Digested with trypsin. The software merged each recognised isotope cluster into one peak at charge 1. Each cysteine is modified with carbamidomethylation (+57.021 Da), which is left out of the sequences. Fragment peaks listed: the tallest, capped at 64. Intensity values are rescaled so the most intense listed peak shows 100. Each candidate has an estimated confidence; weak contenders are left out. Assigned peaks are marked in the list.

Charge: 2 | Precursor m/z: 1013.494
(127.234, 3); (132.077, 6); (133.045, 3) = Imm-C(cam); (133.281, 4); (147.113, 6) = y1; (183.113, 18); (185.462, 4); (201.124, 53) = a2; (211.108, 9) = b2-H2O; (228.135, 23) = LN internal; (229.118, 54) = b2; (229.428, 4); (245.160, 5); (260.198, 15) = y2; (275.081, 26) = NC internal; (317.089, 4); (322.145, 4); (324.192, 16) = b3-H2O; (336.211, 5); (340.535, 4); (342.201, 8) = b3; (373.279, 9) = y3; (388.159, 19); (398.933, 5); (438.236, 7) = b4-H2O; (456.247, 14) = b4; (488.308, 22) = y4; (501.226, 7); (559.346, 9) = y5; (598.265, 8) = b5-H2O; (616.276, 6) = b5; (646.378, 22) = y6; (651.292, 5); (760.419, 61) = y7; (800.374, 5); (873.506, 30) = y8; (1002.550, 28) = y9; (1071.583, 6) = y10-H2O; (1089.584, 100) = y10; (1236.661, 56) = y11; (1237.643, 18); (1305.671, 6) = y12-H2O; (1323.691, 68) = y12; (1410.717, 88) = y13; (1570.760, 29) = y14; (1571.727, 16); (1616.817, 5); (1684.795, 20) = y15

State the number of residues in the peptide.
A total of 18 residues.

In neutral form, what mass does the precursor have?
Applying (m/z − 1.00728) × 2 yields 2024.973 Da.

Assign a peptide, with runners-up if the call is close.
EVLNCSSFSEINSADLLK [very high]

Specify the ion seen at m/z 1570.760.
Ion y14 is the peak at m/z 1570.760: the last 14 residues (CSSFSEINSADLLK), charge 1+.